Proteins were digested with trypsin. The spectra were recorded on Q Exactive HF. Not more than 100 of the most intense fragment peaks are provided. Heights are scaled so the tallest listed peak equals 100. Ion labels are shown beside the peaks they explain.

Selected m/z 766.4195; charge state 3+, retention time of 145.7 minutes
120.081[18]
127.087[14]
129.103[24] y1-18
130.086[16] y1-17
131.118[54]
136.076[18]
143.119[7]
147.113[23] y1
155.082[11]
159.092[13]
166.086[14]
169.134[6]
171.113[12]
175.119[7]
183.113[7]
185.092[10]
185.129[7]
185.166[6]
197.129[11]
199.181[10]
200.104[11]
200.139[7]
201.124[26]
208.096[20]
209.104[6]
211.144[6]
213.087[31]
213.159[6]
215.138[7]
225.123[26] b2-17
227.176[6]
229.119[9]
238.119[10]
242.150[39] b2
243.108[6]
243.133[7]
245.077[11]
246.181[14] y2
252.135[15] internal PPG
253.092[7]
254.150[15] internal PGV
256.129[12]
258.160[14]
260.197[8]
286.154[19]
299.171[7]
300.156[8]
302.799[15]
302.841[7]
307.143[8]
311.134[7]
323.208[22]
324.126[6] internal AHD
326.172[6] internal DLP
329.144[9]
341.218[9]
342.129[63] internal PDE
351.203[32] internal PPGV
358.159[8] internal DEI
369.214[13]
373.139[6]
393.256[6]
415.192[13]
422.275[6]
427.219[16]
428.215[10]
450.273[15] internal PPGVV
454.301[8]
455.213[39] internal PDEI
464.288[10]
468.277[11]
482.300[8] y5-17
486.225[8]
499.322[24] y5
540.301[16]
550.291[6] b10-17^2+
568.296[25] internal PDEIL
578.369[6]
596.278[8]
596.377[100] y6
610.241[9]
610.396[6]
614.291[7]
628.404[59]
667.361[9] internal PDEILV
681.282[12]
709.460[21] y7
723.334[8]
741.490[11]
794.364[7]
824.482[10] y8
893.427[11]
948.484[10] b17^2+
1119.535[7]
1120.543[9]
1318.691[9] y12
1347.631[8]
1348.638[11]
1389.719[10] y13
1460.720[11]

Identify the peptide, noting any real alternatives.
IQPDEILVAHDELDLPPGVVK
P(correct): 99%

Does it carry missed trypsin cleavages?
No.

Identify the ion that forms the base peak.
The ion y6 gives the peak at m/z 596.377; it corresponds to the last 6 residues (PPGVVK), charge 1+.

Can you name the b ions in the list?
b2 and b17.

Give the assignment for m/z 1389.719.
What appears at m/z 1389.719 is y13, namely the last 13 residues (AHDELDLPPGVVK), charge 1+.